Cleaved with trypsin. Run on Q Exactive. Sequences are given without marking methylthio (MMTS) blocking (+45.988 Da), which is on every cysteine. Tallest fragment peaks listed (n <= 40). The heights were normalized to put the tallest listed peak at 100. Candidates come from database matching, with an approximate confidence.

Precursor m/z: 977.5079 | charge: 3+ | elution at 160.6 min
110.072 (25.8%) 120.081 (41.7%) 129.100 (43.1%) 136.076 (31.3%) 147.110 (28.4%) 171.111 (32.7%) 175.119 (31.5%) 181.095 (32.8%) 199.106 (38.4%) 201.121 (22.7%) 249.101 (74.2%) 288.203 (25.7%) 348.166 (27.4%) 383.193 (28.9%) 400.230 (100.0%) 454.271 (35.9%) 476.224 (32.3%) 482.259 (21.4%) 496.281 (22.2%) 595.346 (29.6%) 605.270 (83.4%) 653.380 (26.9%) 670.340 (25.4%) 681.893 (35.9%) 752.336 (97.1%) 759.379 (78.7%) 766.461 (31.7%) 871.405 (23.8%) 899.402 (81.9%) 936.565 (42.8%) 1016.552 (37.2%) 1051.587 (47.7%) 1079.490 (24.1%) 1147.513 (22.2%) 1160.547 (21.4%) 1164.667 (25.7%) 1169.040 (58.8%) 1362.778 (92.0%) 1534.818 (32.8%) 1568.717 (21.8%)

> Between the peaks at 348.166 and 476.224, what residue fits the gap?
For a gap of 128.058, the match is glutamine (Q), with residue mass 128.059.

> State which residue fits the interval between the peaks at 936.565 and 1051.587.
The peaks are 115.022 apart, matching aspartate (D) with residue mass 115.027.

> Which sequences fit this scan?
(-17.03)-QHVQEFFPTVSLGDPTLDGLLAQHGLK - very strong, 99%

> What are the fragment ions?
147.110 is y1; 454.271 is y4; 653.380 is y6; 766.461 is y7; 936.565 is y9; 1051.587 is y10; 1164.667 is y11; 1362.778 is y13; 681.893 is y13^2; 1534.818 is y15; 1016.552 is y20^2; 249.101 is b2; 348.166 is b3; 476.224 is b4; 605.270 is b5; 752.336 is b6; 899.402 is b7; 1568.717 is b14; 1079.490 is b9-H2O; 871.405 is a7; 171.111 is internal LG; 181.095 is internal PT-H2O; 199.106 is internal PT; 201.121 is internal TV; 383.193 is internal LGDP; 110.072 is immonium H; 120.081 is immonium F

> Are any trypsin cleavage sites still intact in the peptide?
No missed cleavages.

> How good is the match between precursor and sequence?
Taking 977.5064 as the calculated m/z, the error equals +1.5 ppm.

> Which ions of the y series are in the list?
y1, y4, y6, y7, y9, y10, y11, y13, y15 and y20.